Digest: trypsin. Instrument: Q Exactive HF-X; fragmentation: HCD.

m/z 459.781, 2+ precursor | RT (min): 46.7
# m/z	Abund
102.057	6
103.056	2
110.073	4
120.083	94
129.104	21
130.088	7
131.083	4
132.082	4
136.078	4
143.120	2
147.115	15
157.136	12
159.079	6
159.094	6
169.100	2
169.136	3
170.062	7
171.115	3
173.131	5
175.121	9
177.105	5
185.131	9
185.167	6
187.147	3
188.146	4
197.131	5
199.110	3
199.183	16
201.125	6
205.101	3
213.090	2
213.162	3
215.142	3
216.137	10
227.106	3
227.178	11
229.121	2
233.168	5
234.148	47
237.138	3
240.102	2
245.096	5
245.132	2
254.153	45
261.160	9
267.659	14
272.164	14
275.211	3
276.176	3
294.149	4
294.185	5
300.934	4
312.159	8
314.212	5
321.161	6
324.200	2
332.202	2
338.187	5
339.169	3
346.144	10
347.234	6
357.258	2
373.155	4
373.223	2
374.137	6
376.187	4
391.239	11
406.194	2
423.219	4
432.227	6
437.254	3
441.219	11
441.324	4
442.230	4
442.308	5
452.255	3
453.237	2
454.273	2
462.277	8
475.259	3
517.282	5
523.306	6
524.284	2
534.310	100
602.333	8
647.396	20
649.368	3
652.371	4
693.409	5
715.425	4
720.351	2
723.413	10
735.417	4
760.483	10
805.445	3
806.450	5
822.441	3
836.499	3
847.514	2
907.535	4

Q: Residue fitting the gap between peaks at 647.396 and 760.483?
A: A residue mass of 113.084, that of leucine or isoleucine (L/I), matches the observed gap of 113.087.

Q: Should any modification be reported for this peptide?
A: No modifications to list.

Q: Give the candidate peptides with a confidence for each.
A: ASLLPVYR
Estimated confidence: 99%
Alternative assignments: none

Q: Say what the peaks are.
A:
  175.121 y1 +R
  338.187 y2 +Y
  437.254 y3 +V
  534.310 y4 +P
  267.659 y4^2
  647.396 y5 +L
  324.200 y5^2
  760.483 y6 +L
  847.514 y7 +S
  159.079 b2 +AS
  272.164 b3 +L
  321.161 y2-NH3
  517.282 y4-NH3
  254.153 b3-H2O
  131.083 a2
  314.212 internal SLL
  136.078 Imm-Y
Likely also present: QEVIALAETFKK (3+, m/z 459.60): y1 147.115, y2 275.211, y5 652.371, y6 723.413, y7 836.499, y8 907.535